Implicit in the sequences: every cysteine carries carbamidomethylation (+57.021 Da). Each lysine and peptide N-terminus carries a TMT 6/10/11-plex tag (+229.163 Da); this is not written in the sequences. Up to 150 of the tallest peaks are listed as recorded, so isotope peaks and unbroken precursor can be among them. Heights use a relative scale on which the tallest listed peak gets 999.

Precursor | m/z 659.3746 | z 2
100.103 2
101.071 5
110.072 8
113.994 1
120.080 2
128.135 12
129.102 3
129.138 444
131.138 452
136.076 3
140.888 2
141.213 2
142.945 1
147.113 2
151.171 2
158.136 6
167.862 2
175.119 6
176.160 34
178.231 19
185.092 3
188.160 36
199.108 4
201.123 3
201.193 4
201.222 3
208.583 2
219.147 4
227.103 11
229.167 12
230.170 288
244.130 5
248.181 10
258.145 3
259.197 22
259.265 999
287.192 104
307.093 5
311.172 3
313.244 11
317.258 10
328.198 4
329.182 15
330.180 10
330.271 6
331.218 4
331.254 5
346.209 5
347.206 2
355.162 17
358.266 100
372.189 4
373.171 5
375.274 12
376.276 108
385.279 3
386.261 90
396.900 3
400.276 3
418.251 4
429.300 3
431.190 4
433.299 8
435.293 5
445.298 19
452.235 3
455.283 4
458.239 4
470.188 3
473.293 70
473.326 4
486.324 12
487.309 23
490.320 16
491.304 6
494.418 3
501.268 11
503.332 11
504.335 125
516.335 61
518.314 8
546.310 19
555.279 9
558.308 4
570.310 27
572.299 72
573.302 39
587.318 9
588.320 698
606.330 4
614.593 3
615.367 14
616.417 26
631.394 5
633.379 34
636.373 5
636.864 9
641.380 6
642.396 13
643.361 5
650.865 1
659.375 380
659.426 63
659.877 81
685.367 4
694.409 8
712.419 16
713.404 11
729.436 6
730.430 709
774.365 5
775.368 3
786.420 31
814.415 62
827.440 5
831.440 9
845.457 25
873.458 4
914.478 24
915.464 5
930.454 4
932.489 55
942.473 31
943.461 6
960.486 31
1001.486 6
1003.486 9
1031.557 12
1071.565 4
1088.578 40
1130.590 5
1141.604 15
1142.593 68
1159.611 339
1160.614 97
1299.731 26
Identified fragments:
- imm. Q, 101.071
- tag reporter, 128.135
- tag reporter, 129.138
- tag reporter, 131.138
- internal-PE-CO, 199.108
- internal-PE, 227.103
- whole tag, 230.170
- a1, 259.197
- b1, 287.192
- internal-PEQ, 355.162
- a2, 358.266
- y1, 376.276
- b2, 386.261
- a3, 445.298
- b3-H2O, 455.283
- y6-NH3++, 458.239
- internal-DPEQ, 470.188
- b3, 473.293
- y2-H2O, 486.324
- y2-NH3, 487.309
- y2, 504.335
- b4-H2O, 570.310
- b4, 588.320
- y3-H2O, 615.367
- y3, 633.379
- prec-NH3++, 650.865
- prec++, 659.375
- prec++ isotope, 659.877
- b5, 685.367
- y4-H2O, 712.419
- y4-NH3, 713.404
- y4, 730.430
- a6, 786.420
- b6, 814.415
- y5-H2O, 827.440
- y5, 845.457
- y6-H2O, 914.478
- y6-NH3, 915.464
- y6, 932.489
- b7, 942.473
- y7, 1031.557
Likeliest peptide: GVSDPEQK
P(correct): 99%
Mods: only the fixed ones
Chemical formula: C51[13C]8H98N12[15N]2O19
Theoretical neutral mass: 1316.7342 Da
Mass error: +0.4 ppm
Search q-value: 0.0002
Organism: Bacillus subtilis
Observed mass: 1316.735 Da

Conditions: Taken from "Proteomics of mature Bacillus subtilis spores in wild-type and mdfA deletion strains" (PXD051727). Sample organism: Bacillus subtilis PY79. The sample: strain: PY79; material: mature spores; extract: high pH reversed-phase peptide fraction; fraction: 2. Digested with trypsin. Acquired on Orbitrap Fusion.